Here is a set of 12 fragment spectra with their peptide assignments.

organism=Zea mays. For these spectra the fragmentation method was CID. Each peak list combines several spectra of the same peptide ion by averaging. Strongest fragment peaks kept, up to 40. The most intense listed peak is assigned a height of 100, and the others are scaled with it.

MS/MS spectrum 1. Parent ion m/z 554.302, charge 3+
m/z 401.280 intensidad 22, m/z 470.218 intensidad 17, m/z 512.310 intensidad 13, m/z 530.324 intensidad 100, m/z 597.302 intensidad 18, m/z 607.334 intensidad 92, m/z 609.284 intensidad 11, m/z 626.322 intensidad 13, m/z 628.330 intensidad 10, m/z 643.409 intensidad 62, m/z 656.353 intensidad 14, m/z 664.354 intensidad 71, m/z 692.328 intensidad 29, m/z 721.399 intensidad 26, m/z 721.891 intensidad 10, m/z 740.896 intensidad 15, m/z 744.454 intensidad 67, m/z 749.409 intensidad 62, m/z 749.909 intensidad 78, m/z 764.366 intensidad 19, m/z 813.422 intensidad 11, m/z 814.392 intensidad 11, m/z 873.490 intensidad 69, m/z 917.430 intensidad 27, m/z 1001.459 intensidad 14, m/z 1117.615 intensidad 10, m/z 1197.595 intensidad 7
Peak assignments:
- y(3), 401.280
- y(4), 530.324
- y(5), 643.409
- y(6), 744.454
- y(7), 873.490
- y(10)++, 607.334
- y(11)++, 664.354
- y(13)++, 749.409
- b(8), 917.430
- y(4)-H2O, 512.310
- y(13)-NH3++, 740.896
- b(9)-NH3, 1001.459
- PDKE internal, 470.218
- y(13)++ isotope, 749.909
ID: YGLNPDKETLEILR
Probability: 0.99

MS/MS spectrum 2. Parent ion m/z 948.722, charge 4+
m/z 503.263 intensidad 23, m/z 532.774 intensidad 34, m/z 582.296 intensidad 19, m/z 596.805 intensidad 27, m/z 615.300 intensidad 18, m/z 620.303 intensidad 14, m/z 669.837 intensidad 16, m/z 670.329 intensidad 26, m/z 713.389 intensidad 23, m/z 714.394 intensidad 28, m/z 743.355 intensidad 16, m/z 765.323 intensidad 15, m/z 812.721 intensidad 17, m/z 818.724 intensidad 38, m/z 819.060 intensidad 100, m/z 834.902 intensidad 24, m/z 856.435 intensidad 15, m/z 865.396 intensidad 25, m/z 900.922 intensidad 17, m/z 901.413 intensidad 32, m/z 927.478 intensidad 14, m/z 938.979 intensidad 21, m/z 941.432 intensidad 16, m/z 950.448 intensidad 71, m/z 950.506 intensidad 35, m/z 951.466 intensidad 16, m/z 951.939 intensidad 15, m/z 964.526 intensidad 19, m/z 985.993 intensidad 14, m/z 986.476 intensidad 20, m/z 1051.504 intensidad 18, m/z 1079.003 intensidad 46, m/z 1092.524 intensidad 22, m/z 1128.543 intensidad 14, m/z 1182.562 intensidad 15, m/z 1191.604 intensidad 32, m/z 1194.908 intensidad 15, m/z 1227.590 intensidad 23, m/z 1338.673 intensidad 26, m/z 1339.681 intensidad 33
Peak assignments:
- y(5), 503.263
- y(15)++, 865.396
- y(16)++, 900.922
- y(17)++, 950.448
- y(18)++, 985.993
- y(20)++, 1079.003
- y(21)++, 1128.543
- y(23)++, 1227.590
- y(23)+++, 818.724
- y(28)+++, 1051.504
- b(9), 1092.524
- b(10), 1191.604
- b(11), 1338.673
- b(11)++, 669.837
- y(17)-H2O++, 941.432
- b(11)++ isotope, 670.329
- y(23)+++ isotope, 819.060
- y(16)++ isotope, 901.413
- b(11) isotope, 1339.681
ID: VLEQIGHEWVFPTVGEAVASC(+57.02)DYVLHSHKPGMAK
Probability: 0.90

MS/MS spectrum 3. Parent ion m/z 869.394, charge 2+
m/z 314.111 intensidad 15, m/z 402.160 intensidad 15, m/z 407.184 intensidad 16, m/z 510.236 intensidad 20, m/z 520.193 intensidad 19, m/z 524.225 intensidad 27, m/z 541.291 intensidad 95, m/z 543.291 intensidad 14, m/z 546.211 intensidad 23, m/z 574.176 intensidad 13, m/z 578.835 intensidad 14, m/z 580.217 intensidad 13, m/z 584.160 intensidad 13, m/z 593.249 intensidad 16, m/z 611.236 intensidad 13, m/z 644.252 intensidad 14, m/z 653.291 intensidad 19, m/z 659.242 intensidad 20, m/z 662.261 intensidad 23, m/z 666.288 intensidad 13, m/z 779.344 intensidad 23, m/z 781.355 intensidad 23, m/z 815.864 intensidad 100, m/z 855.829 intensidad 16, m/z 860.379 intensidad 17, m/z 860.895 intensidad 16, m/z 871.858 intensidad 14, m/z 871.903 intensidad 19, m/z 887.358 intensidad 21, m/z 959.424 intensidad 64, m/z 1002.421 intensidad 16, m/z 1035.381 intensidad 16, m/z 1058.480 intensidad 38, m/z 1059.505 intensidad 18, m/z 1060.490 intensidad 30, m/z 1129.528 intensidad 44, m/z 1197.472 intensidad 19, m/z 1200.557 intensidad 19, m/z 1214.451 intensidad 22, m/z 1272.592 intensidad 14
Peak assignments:
- y(5), 541.291
- y(9), 959.424
- y(10), 1058.480
- y(11), 1129.528
- y(12), 1200.557
- b(8), 779.344
- b(12), 1197.472
- b(5)-H2O, 520.193
- b(7)-H2O, 662.261
- precursor-H2O++, 860.379
- precursor-H2O++ isotope, 860.895
ID: YESSAAAVDSTDPPAEK
Probability: 0.90

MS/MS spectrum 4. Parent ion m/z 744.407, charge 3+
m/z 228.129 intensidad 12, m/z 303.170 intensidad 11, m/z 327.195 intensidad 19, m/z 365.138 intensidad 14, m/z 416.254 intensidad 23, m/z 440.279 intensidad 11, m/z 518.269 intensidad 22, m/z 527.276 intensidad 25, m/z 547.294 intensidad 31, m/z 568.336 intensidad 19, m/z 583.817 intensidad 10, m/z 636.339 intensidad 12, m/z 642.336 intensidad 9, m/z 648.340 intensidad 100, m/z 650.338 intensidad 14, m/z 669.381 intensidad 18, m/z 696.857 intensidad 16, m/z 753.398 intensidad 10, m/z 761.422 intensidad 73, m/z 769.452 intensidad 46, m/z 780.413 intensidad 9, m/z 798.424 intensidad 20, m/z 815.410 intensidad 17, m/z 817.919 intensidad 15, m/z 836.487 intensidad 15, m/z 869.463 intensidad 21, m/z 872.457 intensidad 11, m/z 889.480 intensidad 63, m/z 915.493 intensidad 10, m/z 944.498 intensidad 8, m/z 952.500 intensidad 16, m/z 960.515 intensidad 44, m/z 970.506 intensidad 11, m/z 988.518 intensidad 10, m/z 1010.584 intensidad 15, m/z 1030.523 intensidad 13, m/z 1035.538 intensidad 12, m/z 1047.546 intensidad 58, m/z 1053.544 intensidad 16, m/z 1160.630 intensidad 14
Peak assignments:
- y(2), 303.170
- y(3), 416.254
- y(4), 547.294
- y(5), 648.340
- y(6), 761.422
- y(7), 889.480
- y(8), 960.515
- y(9), 1047.546
- y(10), 1160.630
- b(2), 228.129
- b(3), 327.195
- b(4), 440.279
- b(5), 568.336
- b(6), 669.381
- b(7), 798.424
- b(8), 869.463
- b(9), 970.506
- y(7)-NH3, 872.457
- y(9)-NH3, 1030.523
- b(7)-H2O, 780.413
- b(9)-H2O, 952.500
- b(10)-H2O, 1053.544
ID: VQVLQTEATTLSAQLTMLQR
Probability: 0.99

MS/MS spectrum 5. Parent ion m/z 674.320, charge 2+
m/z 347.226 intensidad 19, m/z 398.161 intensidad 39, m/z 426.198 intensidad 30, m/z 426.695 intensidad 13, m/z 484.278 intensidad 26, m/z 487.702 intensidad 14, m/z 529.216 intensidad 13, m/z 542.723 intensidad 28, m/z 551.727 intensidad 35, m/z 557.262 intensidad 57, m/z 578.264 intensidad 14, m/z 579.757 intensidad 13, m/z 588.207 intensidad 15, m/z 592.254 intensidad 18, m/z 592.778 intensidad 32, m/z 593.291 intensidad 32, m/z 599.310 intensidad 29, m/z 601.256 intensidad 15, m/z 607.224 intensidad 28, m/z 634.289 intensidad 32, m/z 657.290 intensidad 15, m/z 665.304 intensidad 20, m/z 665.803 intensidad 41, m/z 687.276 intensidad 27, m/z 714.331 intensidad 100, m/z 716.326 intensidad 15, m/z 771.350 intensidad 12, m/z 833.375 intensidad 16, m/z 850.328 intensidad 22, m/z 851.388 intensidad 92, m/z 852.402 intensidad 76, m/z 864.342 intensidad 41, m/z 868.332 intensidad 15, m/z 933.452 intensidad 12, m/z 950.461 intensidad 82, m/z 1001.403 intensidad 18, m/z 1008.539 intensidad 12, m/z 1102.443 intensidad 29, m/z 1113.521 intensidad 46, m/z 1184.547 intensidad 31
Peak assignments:
- y(3), 347.226
- y(4), 484.278
- y(5), 599.310
- y(6), 714.331
- y(7), 851.388
- y(7)++, 426.198
- y(8), 950.461
- y(9), 1113.521
- y(9)++, 557.262
- y(10), 1184.547
- y(10)++, 592.778
- b(3), 398.161
- b(5), 634.289
- b(7), 864.342
- b(8), 1001.403
- b(9), 1102.443
- b(9)++, 551.727
- b(10)++, 601.256
- y(7)-H2O, 833.375
- y(8)-NH3, 933.452
- b(9)-H2O++, 542.723
- b(10)-H2O++, 592.254
- precursor-H2O++, 665.304
- precursor-NH3++, 665.803
- y(7)++ isotope, 426.695
- y(7) isotope, 852.402
ID: YAYVHDDHTVK
Probability: 0.99

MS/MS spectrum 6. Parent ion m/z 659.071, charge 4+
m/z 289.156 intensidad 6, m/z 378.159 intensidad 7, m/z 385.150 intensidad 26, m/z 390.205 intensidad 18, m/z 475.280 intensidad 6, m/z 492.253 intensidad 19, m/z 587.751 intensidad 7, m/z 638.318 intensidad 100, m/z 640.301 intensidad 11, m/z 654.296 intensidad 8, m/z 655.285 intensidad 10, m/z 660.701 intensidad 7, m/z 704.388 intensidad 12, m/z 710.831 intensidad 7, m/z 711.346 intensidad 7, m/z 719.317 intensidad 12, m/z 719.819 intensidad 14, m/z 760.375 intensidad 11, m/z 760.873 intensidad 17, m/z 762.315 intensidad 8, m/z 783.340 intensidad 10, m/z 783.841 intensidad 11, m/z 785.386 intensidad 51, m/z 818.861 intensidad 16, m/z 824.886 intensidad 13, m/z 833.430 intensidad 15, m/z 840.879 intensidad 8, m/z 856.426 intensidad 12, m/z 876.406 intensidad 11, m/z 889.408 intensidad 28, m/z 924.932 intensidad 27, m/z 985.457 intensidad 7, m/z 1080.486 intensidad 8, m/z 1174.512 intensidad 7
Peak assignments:
- y(2), 289.156
- y(3), 390.205
- y(5), 638.318
- y(6), 785.386
- y(7), 856.426
- y(8), 985.457
- b(4), 475.280
- b(13)++, 710.831
- b(14)++, 760.375
- b(15)++, 824.886
- b(16)++, 889.408
- b(17)++, 924.932
- YVD internal, 378.159
- b(14)++ isotope, 760.873
ID: VLYVDIDVHHGDGVEEAFFTTNR
Probability: 0.90

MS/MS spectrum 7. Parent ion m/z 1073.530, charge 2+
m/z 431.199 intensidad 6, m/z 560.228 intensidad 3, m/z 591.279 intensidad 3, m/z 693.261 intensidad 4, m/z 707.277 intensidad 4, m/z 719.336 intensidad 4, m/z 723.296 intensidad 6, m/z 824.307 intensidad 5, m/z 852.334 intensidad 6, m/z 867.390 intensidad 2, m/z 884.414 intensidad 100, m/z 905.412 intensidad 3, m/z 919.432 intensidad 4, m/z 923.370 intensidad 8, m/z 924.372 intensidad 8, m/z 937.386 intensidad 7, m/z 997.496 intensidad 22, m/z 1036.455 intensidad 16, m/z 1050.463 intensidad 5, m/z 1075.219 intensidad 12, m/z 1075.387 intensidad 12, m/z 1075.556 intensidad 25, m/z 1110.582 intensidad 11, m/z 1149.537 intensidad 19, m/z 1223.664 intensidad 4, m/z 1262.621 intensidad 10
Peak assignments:
- y(3), 431.199
- y(7), 884.414
- y(8), 997.496
- y(9), 1110.582
- y(10), 1223.664
- b(5), 560.228
- b(6), 723.296
- b(7), 852.334
- b(8), 923.370
- b(9), 1036.455
- b(10), 1149.537
- b(11), 1262.621
- y(7)-NH3, 867.390
- PQDIH internal, 591.279
- PQDIHQ internal, 719.336
- b(8) isotope, 924.372
ID: VMVDDYEALLIPQDIHQF
Probability: 0.90

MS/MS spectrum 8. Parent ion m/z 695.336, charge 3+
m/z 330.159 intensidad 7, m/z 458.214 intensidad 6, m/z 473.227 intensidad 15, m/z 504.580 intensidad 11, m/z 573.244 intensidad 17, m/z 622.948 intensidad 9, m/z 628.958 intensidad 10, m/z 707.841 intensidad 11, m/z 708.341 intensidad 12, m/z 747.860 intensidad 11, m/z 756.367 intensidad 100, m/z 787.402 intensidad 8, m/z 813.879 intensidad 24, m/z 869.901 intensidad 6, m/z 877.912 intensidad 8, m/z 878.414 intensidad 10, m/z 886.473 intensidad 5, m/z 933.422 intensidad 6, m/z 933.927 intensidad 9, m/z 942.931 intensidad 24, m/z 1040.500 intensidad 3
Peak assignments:
- y(4), 473.227
- y(6), 787.402
- y(7), 886.473
- y(12)++, 707.841
- y(13)++, 756.367
- y(14)++, 813.879
- y(15)++, 877.912
- b(3), 330.159
- b(4), 458.214
- b(5), 573.244
- y(13)-NH3++, 747.860
- y(16)-H2O++, 933.422
- y(16)-NH3++, 933.927
- y(12)++ isotope, 708.341
- y(15)++ isotope, 878.414
ID: TVEQDPPSNTEVWKPDNK
Probability: 0.90

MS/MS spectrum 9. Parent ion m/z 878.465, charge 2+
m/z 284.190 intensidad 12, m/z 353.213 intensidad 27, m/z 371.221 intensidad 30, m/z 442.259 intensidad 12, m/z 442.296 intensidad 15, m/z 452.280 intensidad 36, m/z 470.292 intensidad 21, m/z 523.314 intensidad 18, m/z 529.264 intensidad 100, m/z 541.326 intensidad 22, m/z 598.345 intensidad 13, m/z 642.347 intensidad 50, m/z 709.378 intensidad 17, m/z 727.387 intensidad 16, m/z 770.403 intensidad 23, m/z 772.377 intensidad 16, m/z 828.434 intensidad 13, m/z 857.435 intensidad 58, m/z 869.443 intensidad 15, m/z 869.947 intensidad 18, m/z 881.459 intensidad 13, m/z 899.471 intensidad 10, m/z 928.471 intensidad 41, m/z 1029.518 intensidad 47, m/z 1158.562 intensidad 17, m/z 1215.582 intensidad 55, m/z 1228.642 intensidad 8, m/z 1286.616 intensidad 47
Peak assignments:
- y(5), 529.264
- y(6), 642.347
- y(7), 770.403
- y(8), 857.435
- y(9), 928.471
- y(10), 1029.518
- y(11), 1158.562
- y(12), 1215.582
- y(13), 1286.616
- y(16)++, 772.377
- b(3), 284.190
- b(4), 371.221
- b(5), 470.292
- b(6), 541.326
- b(7), 598.345
- b(8), 727.387
- b(9), 828.434
- b(10), 899.471
- b(4)-H2O, 353.213
- b(5)-H2O, 452.280
- b(6)-H2O, 523.314
- b(8)-H2O, 709.378
- b(10)-H2O, 881.459
- a(5), 442.296
- precursor-H2O++, 869.443
- precursor-NH3++, 869.947
ID: VLASVAGETASQLPDAAR
Probability: 0.99

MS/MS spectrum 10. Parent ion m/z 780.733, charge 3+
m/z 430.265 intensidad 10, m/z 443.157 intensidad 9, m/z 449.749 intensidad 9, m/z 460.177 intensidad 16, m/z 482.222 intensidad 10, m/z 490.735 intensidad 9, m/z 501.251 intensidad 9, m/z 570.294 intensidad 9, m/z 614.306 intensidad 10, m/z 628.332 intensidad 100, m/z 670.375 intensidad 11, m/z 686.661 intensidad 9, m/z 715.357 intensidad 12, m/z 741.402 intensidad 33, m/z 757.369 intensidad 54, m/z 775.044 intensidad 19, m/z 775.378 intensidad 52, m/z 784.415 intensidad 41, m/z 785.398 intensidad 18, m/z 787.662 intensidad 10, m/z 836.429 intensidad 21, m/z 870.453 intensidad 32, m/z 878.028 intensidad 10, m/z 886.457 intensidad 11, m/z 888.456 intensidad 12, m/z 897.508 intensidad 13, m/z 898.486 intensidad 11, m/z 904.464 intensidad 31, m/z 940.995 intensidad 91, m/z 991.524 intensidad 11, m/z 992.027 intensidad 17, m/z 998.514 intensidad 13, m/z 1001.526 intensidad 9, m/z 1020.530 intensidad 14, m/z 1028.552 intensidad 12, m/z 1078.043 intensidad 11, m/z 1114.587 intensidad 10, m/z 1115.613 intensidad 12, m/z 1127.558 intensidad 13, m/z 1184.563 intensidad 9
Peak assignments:
- y(6), 670.375
- y(8), 784.415
- y(9), 897.508
- y(10), 1028.552
- y(13)++, 715.357
- y(17)++, 940.995
- y(18)++, 991.524
- b(4), 460.177
- b(10), 1184.563
- y(11)-NH3++, 570.294
- precursor-NH3+++, 775.044
- precursor-NH3+++ isotope, 775.378
- y(18)++ isotope, 992.027
ID: WDGTPLLQC(+57.02)IQMLGGHSLSVK
Probability: 0.90

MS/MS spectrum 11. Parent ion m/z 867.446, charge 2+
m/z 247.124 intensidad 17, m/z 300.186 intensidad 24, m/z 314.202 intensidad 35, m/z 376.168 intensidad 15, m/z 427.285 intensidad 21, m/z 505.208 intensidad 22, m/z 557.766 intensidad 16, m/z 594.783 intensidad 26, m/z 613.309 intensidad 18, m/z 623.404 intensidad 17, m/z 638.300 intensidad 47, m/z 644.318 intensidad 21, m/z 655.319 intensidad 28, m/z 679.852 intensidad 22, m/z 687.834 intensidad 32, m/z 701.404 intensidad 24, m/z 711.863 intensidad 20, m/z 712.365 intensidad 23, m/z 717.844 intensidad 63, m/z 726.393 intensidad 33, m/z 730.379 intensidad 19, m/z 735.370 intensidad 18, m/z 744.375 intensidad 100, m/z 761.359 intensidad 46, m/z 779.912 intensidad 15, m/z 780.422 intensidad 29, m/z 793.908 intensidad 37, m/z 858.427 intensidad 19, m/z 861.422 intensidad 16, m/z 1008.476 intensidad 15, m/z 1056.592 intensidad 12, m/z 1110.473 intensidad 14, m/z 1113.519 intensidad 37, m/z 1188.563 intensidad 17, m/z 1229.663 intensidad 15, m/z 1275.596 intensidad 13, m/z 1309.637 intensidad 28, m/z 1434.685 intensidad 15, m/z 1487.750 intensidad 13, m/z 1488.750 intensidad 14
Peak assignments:
- y(2), 247.124
- y(3), 376.168
- y(4), 505.208
- y(8), 1008.476
- y(12), 1434.685
- y(12)++, 717.844
- y(13)++, 761.359
- b(3), 300.186
- b(6), 613.309
- b(7), 726.393
- b(11), 1229.663
- b(12)++, 679.852
- b(13), 1487.750
- b(13)++, 744.375
- b(14)++, 793.908
- b(13)-H2O++, 735.370
- precursor-H2O++, 858.427
- b(13) isotope, 1488.750
ID: VLSPSEIKDFLEEVE
Probability: 0.99

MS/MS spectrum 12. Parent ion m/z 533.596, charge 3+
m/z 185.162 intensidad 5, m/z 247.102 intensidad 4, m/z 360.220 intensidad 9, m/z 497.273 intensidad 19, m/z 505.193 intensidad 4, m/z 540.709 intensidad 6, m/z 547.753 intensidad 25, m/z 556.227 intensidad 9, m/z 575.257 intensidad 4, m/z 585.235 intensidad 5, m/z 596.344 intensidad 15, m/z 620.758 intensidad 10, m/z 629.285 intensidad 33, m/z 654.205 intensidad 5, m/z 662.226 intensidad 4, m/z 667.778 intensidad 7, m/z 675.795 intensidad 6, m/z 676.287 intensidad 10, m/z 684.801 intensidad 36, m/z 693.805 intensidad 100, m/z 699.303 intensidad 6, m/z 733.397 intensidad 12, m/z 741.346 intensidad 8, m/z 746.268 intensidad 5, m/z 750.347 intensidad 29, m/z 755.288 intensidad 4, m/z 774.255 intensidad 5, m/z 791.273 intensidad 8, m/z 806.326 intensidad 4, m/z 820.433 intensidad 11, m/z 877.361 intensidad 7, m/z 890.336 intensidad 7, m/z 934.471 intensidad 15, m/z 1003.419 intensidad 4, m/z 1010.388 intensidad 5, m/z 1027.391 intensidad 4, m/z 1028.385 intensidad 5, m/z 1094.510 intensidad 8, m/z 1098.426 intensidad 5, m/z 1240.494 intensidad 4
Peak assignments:
- y(4), 360.220
- y(5), 497.273
- y(6), 596.344
- y(7), 733.397
- y(8), 820.433
- y(9), 934.471
- y(10), 1094.510
- y(10)++, 547.753
- y(11)++, 629.285
- y(12)++, 693.805
- y(13)++, 750.347
- b(8), 1003.419
- y(12)-H2O++, 684.801
- y(13)-H2O++, 741.346
- a(2), 185.162
ID: VIEYC(+57.02)NSHVHAAAK
Probability: 0.99